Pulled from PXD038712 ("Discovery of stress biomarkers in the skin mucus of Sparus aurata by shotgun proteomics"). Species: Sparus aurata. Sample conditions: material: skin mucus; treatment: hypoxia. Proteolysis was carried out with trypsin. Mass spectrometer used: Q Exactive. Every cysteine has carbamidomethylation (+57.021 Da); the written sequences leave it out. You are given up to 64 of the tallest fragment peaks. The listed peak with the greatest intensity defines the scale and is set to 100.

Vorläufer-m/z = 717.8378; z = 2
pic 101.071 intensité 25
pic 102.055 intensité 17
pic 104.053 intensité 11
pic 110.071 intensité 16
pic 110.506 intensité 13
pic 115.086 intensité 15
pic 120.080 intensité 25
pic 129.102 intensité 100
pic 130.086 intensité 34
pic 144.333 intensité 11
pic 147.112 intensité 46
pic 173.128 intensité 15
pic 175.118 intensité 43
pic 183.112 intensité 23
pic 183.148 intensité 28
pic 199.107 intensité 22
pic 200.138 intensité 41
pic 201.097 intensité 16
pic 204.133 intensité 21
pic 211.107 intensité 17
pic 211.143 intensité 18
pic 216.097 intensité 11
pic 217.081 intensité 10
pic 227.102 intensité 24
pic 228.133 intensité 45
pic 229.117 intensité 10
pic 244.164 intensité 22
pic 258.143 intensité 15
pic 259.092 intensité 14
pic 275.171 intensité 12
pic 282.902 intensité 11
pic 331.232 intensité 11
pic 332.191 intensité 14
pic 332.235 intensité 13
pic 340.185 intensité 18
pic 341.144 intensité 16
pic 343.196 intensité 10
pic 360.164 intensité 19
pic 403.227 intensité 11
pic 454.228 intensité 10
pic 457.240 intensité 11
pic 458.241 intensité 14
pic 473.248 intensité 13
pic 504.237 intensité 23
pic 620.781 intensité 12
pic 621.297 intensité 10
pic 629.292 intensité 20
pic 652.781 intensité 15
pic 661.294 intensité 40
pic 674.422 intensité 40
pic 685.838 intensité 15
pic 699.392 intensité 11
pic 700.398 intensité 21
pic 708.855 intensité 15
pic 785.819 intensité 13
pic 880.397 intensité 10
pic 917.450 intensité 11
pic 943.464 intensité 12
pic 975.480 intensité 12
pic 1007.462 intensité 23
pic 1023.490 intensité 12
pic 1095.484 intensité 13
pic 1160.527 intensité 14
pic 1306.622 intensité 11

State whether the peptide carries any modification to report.
Yes, modified as follows: oxidation on M9.

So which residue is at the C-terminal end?
Lysine (K)

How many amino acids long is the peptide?
Length: 12 residues.

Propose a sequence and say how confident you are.
1. LPENTMQAM[+15.9949]QQK - 0.90
2. LPENTM[+15.9949]QAMQQK - 0.05
Same sequence; the site is what is uncertain.

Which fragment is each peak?
  101.071 imm. Q
  102.055 imm. E
  104.053 imm. M
  129.102 y1-H2O
  130.086 y1-NH3
  147.112 y1
  183.148 a2
  211.143 b2
  258.143 y2-NH3
  275.171 y2
  340.185 b3
  341.144 int(PEN)
  403.227 y3
  454.228 b4
  621.297 y5
  629.292 y11-CH4SO²⁺
  652.781 y11-NH3²⁺
  661.294 y11²⁺
  685.838 precursor-CH4SO²⁺
  880.397 y7
  917.450 y8-CH4SO
  1095.484 y9
  1160.527 y10-CH4SO

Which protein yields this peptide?
Actinin, alpha 1 (ACTN1, A0A671YBY3), residues 301 to 312.

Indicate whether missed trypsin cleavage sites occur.
It has none.

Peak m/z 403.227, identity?
The peak at m/z 403.227 is y3: the last 3 residues (QQK), charge 1+.

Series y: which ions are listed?
y1, y2, y3, y5, y7, y9 and y11.